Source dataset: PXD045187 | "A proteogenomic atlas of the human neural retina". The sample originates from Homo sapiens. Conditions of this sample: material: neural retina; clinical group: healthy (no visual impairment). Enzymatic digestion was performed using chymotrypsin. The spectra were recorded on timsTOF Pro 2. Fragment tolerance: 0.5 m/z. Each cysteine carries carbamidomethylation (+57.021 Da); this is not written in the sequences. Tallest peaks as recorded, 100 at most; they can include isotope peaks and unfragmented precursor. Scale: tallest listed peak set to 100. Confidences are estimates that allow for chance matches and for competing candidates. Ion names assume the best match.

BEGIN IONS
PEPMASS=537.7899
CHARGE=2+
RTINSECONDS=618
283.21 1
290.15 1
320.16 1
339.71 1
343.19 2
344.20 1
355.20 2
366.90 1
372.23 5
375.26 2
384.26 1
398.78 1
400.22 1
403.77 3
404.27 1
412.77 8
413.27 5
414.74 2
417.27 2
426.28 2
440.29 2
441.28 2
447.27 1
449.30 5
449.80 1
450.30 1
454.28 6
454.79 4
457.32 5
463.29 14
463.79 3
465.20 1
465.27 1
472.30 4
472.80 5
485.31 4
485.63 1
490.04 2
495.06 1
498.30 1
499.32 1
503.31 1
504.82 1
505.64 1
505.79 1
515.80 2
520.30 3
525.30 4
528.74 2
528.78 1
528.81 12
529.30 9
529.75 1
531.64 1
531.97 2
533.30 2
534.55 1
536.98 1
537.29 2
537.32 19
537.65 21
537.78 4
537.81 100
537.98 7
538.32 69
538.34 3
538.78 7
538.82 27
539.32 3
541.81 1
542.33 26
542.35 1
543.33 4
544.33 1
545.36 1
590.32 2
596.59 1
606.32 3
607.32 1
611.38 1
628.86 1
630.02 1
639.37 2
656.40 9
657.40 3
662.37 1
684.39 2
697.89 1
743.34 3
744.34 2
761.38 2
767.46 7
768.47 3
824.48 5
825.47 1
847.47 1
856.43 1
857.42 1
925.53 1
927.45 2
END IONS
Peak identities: y5 (533.30); y6 (590.32); b3 (372.23); b4 (485.31); b5 (542.33); b6 (639.37); b7 (767.46); b8 (824.48); b9 (925.53); b9^2 (463.29); y3-H2O (290.15); b3-NH3 (355.20); b5-NH3 (525.30); a4 (457.32); precursor-H2O^2 (528.81); b7 13C (768.47); b8 13C (825.47)
Leading candidate: RTNLGPKGTM - very strong, 99%
Modified residues: none
Chemical formula: C44H79N15O14S
Monoisotopic mass: 1073.5652 Da
Precursor error: +0.1 ppm
Explained intensity: 19%
Cleavages seen: 7 of 9
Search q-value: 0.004
Precursor neutral mass: 1073.565 Da
Stretches of unproven order: R1-N3